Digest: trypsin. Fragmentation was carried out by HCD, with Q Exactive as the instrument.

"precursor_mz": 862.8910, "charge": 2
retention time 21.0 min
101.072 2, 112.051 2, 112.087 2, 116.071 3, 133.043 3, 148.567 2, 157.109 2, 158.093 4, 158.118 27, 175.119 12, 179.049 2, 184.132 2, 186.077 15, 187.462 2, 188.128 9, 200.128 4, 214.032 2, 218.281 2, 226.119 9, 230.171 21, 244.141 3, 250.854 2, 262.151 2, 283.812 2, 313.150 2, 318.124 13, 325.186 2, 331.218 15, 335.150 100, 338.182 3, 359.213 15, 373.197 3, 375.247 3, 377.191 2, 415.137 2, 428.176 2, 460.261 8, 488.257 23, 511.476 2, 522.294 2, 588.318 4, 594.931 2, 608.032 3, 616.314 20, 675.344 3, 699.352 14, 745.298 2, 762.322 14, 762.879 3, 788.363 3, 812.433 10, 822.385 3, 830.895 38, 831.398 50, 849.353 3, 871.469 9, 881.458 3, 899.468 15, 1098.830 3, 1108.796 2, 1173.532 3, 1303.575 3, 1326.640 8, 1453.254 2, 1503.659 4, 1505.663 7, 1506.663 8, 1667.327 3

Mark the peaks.
101.072 is Q immonium | 112.087 is R-NH3 immonium | 133.043 is C(cam) immonium | 157.109 is y1-H2O | 158.093 is y1-NH3 | 175.119 is y1 | 226.119 is internal PQ | 230.171 is cleaved tag | 313.150 is internal SPQ | 318.124 is y2-NH3 | 331.218 is a1 | 335.150 is y2 | 359.213 is b1 | 428.176 is internal PQSD | 460.261 is a2 | 488.257 is b2 | 588.318 is a3 | 616.314 is b3 | 699.352 is b4-CH4SO | 745.298 is y6-NH3 | 762.322 is y6 | 812.433 is b5-CH4SO | 830.895 is prec-CH4SO^2 | 831.398 is prec-CH4SO^2 M+1 | 849.353 is y7 | 899.468 is b6-CH4SO | 1173.532 is y10-CH4SO | 1326.640 is b10-CH4SO

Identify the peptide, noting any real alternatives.
[TMT6plex]-EEQM[Oxidation]LSPQSDC[Carbamidomethyl]R (firm)

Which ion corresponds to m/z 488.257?
For m/z 488.257, the assignment is b2: the first 2 residues (EE), charge 1+.

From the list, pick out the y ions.
y1, y2, y6 and y7.

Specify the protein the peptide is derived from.
LIM and calponin homology domains 1 (Limch1, A0A571BG24), residues 679 to 690.

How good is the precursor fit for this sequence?
Against the calculated m/z of 862.8927, the error is -2.0 ppm.